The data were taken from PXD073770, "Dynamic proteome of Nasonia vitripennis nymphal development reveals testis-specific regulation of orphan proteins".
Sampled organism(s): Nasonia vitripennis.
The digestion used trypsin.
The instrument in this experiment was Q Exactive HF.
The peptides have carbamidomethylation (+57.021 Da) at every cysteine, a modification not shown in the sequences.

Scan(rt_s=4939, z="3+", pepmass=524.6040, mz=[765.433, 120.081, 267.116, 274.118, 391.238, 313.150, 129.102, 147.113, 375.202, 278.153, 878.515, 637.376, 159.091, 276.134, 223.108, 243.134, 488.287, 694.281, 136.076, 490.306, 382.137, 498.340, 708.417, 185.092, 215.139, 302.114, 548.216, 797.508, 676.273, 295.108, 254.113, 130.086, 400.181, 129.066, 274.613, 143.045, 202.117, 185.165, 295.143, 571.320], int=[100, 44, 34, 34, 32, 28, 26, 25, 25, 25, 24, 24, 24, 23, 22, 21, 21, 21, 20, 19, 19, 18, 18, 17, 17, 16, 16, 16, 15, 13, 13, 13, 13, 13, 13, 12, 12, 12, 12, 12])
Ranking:
1) MYSPSQIGAFVLMK, secure, 99%
Modified residues: none; Formula: C72H114N16O19S2; Calculated monoisotopic mass: 1570.7888 Da; Precursor error: +0.9 ppm; Intensity explained: 68%; Bonds covered: 9 of 13; Taxon: Nasonia vitripennis; Precursor neutral mass: 1570.790 Da; Order taken from the database: M1-Y2, S3-Q6
Explained peaks: immonium F = 120.081; GA internal = 129.066; y1-H2O = 129.102; y1-NH3 = 130.086; immonium Y = 136.076; y1 = 147.113; SP internal = 185.092; a2 = 267.116; GAF internal = 276.134; y2 = 278.153; b2 = 295.108; PSQ-H2O internal = 295.143; PSQ internal = 313.150; GAFV internal = 375.202; y3 = 391.238; SPSQ internal = 400.181; y4 = 490.306; b5-H2O = 548.216; y5 = 637.376; b6-H2O = 676.273; b6 = 694.281; y6 = 708.417; y7 = 765.433; y8 = 878.515